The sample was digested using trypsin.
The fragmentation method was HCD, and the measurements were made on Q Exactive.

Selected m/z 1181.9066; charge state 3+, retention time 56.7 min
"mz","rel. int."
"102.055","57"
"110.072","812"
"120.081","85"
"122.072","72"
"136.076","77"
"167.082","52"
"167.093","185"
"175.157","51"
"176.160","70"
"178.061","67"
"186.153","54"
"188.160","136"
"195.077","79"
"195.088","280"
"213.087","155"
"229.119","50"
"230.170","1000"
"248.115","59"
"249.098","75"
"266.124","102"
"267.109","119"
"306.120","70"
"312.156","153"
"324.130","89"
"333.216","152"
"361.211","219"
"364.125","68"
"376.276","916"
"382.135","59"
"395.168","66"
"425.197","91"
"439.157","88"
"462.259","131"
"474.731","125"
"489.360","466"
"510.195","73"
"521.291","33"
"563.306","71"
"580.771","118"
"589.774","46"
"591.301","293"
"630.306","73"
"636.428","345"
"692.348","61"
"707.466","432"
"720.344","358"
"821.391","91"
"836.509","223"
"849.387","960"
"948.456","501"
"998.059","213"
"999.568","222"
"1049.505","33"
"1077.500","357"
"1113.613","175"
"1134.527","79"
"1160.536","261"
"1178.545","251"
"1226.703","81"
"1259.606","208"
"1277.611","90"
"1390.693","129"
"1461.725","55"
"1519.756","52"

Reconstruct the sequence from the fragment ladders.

The precursor ion at m/z 1181.9066 carries charge 3+, so its neutral mass is 3542.698 Da.

y series | from C-terminus | start H2O + H+ (19.018):
y1 376.276: +357.258 = K(+229.16)
y2 489.360: +113.084 = L/I
y3 636.428: +147.068 = F
y4 707.466: +71.038 = A
y5 836.509: +129.043 = E
y6 999.568: +163.059 = Y
y7 1113.613: +114.045 = N
y8 1226.703: +113.090 = L/I
Last y ion to whole peptide (MH+): 2317.00 = a gap that this step does not resolve

Starting from a proton (1.007), the b series reads from the N-terminus:
b1 361.211: +360.204 = M with the terminal +229.16
b2 462.259: +101.048 = T
b3 591.301: +129.042 = E
b4 720.344: +129.043 = E
b5 849.387: +129.043 = E
b6 948.456: +99.069 = V
b7 1077.500: +129.044 = E
b8 1178.545: +101.045 = T
b9 1277.611: +99.066 = V
b10 1390.693: +113.082 = L/I
b11 1461.725: +71.032 = A

Joining the ladders at b 1461.725 and y 1226.703: 856.28 = a gap that this step does not resolve

These steps get as far as (+229.16)-MTEEEVETVLA{856.28}LNYEAFLK(+229.16), leaving the gaps open. Read L as L or I.

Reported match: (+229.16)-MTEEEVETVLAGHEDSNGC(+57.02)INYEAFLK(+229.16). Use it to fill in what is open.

GHEDSNGC(+57.02) weighs 856.277, for the gap of 856.28.
Its calculated mass is 3542.695 Da, and the precursor gives 3542.698.

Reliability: 0.99
Annotation: 102.055 is E immonium | 110.072 is H immonium | 120.081 is F immonium | 136.076 is Y immonium | 167.093 is int(GH-CO) | 195.088 is int(GH) | 229.119 is int(EV) | 230.170 is intact tag | 249.098 is int(HE-H2O) | 266.124 is int(AGH) | 267.109 is int(HE) | 306.120 is int(GHE-H2O) | 324.130 is int(GHE) | 333.216 is a1 | 361.211 is b1 | 364.125 is int(HED-H2O) | 376.276 is y1 | 382.135 is int(HED) | 395.168 is int(AGHE) | 439.157 is int(GHED) | 462.259 is b2 | 489.360 is y2 | 563.306 is a3 | 591.301 is b3 | 636.428 is y3 | 692.348 is a4 | 707.466 is y4 | 720.344 is b4 | 821.391 is a5 | 836.509 is y5 | 849.387 is b5 | 948.456 is b6 | 999.568 is y6 | 1049.505 is a7 | 1077.500 is b7 | 1113.613 is y7 | 1160.536 is b8-H2O | 1178.545 is b8 | 1226.703 is y8 | 1259.606 is b9-H2O | 1277.611 is b9 | 1390.693 is b10 | 1461.725 is b11